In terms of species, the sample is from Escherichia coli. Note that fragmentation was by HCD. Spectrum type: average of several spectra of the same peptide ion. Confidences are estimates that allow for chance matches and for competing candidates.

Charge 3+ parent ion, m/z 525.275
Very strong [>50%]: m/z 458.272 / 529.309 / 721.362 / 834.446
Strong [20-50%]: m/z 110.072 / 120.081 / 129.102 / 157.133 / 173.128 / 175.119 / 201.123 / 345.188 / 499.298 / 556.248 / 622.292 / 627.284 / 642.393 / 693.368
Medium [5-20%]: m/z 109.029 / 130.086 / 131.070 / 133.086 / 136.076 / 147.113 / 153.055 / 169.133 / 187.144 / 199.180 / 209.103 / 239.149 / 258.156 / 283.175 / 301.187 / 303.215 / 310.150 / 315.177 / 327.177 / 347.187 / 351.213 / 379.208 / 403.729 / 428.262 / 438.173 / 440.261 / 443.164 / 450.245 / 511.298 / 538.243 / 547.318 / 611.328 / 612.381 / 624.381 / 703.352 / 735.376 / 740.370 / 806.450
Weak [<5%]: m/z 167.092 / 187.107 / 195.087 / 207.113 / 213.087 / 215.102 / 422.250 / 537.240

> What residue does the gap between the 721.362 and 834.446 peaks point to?
The gap comes to 113.084. The residue that fits is leucine or isoleucine (L/I), residue mass 113.084.

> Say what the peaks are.
- 175.119: y1 +R
- 443.164: y3 +ST[Phospho]
- 556.248: y4 +I
- 627.284: y5 +A
- 740.370: y6 +L
- 379.208: b4
- 450.245: b5 +A
- 622.292: b7 +GD
- 721.362: b8 +V
- 834.446: b9 +L
- 258.156: y2-H3PO4
- 345.188: y3-H3PO4
- 458.272: y4-H3PO4
- 538.243: y4-H2O
- 529.309: y5-H3PO4
- 642.393: y6-H3PO4
- 703.352: b8-H2O
- 157.133: a2
- 351.213: a4
- 422.250: a5
- 693.368: a8
- 806.450: a9
- 167.092: int(GH-CO)
- 173.128: int(IS-CO)
- 187.107: int(DV-CO)
- 195.087: int(GH)
- 201.123: int(IS)
- 209.103: int(HA)
- 215.102: int(DV)
- 110.072: imm. H

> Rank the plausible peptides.
ALGHAGDVLLAIST[Phospho]R
ID confidence: 0.90
Lower-ranked matches: ALGHAGDVLLAIS[Phospho]TR - 0.10
Too few site-determining ions to place the modification firmly.

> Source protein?
DnaA initiator-associating protein DiaA (diaA, P66817), residues 105 to 119.

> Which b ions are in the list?
b4, b5, b7, b8 and b9.

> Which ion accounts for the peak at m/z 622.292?
The identity of the m/z 622.292 peak is b7: the first 7 residues (ALGHAGD), charge 1+.